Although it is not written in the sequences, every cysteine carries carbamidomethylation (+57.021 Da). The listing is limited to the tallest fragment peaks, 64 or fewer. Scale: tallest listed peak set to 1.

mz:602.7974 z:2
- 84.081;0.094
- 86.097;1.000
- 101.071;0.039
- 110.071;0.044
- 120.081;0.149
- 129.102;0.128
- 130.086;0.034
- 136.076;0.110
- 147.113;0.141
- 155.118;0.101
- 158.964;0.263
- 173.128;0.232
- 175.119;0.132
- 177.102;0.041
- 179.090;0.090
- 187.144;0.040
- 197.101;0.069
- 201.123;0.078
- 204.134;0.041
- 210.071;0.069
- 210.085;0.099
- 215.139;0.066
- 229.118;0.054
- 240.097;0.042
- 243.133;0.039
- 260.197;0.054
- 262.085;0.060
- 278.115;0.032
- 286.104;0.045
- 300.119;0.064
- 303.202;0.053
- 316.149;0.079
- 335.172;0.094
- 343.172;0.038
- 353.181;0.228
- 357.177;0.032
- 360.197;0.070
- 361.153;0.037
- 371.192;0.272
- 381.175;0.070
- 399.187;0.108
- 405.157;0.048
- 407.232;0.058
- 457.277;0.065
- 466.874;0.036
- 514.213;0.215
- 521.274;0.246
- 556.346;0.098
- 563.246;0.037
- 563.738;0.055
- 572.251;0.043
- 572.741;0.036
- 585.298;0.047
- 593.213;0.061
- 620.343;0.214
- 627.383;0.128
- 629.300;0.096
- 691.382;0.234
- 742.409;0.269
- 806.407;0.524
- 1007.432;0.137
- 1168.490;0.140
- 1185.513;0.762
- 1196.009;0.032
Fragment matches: 147.113 = y1, 260.197 = y2, 407.232 = y3, 521.274 = y4, 620.343 = y5, 691.382 = y6, 806.407 = y7, 286.104 = b3, 399.187 = b4, 514.213 = b5, 129.102 = y1-H2O, 130.086 = y1-NH3, 457.277 = y4-CH4SO, 556.346 = y5-CH4SO, 627.383 = y6-CH4SO, 742.409 = y7-CH4SO, 381.175 = b4-H2O, 371.192 = a4, 316.149 = internal SID, 361.153 = internal VNM[+15.9949], 84.081 = immonium K-NH3, 86.097 = immonium L/I, 101.071 = immonium Q
Peptide call: [-17.0265]-QSSIDAVNM[+15.9949]LK (0.99)
Molecular formula: C50H85N13O19S
Bonds covered: 8 of 10
Species: Candidatus Nitrosocaldus
Neutral mass: 1203.580 Da
Residues the ladder does not order: Q1-S3

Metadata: The material is from Candidatus Nitrosocaldus cavascurensis. Conditions of this sample: material: cell membrane fraction; medium: freshwater medium with 1 mM ammonium chloride and 1 mM pyruvate; setting: bioreactor batch culture at 68 °C, pH 7.0; extract: n-dodecyl-beta-D-maltoside solubilized membrane proteins, blue-native PAGE gel bands. Cleavage enzyme: trypsin. The data come from Q Exactive HF. The software merged each recognised isotope cluster into one peak at charge 1.